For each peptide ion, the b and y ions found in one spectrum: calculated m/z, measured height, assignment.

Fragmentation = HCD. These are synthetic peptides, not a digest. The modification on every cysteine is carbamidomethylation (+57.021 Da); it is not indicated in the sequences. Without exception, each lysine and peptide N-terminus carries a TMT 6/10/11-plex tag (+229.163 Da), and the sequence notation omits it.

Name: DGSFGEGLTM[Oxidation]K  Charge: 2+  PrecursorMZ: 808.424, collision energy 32
345.197	100	b1
376.276	74	y1
402.219	26	b2
462.257	6	y6(2+)
489.251	62	b3
523.311	12	y2
624.359	18	y3
636.319	44	b4
693.341	32	b5
737.443	3	y4
822.383	82	b6
879.405	50	b7
980.528	12	y7
992.489	44	b8
1093.536	29	b9
1127.597	3	y8
1240.572	6	b10
1271.650	9	y10

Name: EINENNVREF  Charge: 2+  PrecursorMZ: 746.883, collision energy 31
166.086	6	y1
295.129	3	y2
359.213	94	b1
451.230	15	y3
472.297	45	b2
550.298	18	y4
586.340	48	b3
599.823	100	b8(2+)
664.341	79	y5
715.382	76	b4
778.384	61	y6
829.425	48	b5
907.427	15	y7
943.468	76	b6
1021.470	52	y8
1042.537	33	b7
1134.554	79	y9

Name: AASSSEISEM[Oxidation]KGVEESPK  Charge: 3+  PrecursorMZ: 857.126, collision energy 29
301.207	33	b1
372.244	33	b2
376.276	17	y1
459.276	17	b3
473.328	100	y2
560.361	50	y3
666.400	33	y8(2+)
689.403	33	y4
739.918	33	y9(2+)
762.383	50	b6
798.421	17	b11(2+)
818.446	50	y5
847.955	17	y11(2+)
875.467	33	b7
876.466	33	b13(2+)
917.514	17	y6
940.987	17	b14(2+)
962.499	17	b8
974.536	50	y7
1005.509	33	b15(2+)
1049.025	17	b16(2+)
1091.542	33	b9

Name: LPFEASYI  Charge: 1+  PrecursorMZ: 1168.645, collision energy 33
295.165	3	y2
343.254	100	b1
440.307	7	b2
587.375	12	b3
716.418	44	b4
787.455	28	b5
826.398	17	y7
874.487	26	b6
1037.551	9	b7

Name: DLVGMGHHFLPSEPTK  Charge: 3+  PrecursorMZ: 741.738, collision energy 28
345.197	3	b1
376.276	4	y1
444.255	6	y6(2+)
458.281	2	b2
470.250	10	b7(2+)
500.797	3	y7(2+)
538.779	62	b8(2+)
557.350	2	b3
574.376	33	y3
612.313	87	b9(2+)
614.371	2	b4
642.861	10	y9(2+)
668.855	100	b10(2+)
703.419	4	y4
711.391	3	y10(2+)
717.382	4	b11(2+)
745.412	4	b5
760.898	2	b12(2+)
790.451	6	y5
802.433	6	b6
825.419	10	b13(2+)
833.932	2	y13(2+)
887.504	99	y6
939.492	22	b7
1000.588	22	y7
1076.551	1	b8
1147.656	12	y8
1223.619	1	b9
1284.715	1	y9
1336.703	2	b10

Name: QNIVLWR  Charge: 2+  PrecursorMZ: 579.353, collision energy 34
175.119	75	y1
358.229	23	b1
361.198	9	y2
472.272	25	b2
474.282	8	y3
573.351	14	y4
585.356	60	b3
684.424	90	b4
686.435	10	y5
797.508	100	b5
800.478	32	y6
983.588	20	b6

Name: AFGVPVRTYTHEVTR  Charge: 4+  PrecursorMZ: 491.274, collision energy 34
175.119	49	y1
276.167	12	y2
301.207	16	b1
321.172	14	y5(2+)
371.696	1	y6(2+)
375.235	32	y3
448.276	21	b2
453.577	9	y11(3+)
478.798	6	b7(2+)
486.940	4	b11(3+)
504.278	67	y4
505.297	100	b3
529.321	11	b8(2+)
581.802	2	y9(2+)
604.366	26	b4
610.853	14	b9(2+)
631.336	6	y10(2+)
641.337	13	y5
661.377	43	b10(2+)
679.862	58	y11(2+)
729.397	3	y12(2+)
742.384	5	y6
757.907	8	y13(2+)
800.487	2	b6
831.442	8	y14(2+)
905.448	4	y7
1006.495	5	y8

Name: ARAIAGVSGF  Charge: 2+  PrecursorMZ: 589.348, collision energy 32
166.086	81	y1
223.108	60	y2
301.207	4	b1
310.140	37	y3
356.737	10	b5(2+)
385.248	31	b6(2+)
409.208	3	y4
434.782	64	b7(2+)
457.308	5	b2
478.298	100	b8(2+)
506.809	94	b9(2+)
528.346	4	b3
537.267	3	y6
641.430	12	b4
712.467	13	b5
769.488	49	b6
868.557	88	b7
877.489	5	y9
955.589	39	b8
1012.610	32	b9

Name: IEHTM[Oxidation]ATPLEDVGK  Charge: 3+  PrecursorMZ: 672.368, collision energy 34
266.686	1	y3(2+)
305.182	11	b3(2+)
343.254	5	b1
355.705	36	b4(2+)
376.276	15	y1
388.721	4	y5(2+)
429.223	64	b5(2+)
433.297	100	y2
464.742	55	b6(2+)
472.297	18	b2
493.790	22	y7(2+)
515.265	31	b7(2+)
532.366	51	y3
544.313	3	y8(2+)
563.792	7	b8(2+)
609.356	24	b3
620.334	5	b9(2+)
647.393	57	y4
653.350	1	y10(2+)
684.855	4	b10(2+)
710.403	14	b4
742.369	8	b11(2+)
776.435	53	y5
857.439	5	b5
889.519	16	y6
928.476	7	b6
986.572	62	y7
1029.524	12	b7
1087.620	3	y8
1158.657	2	y9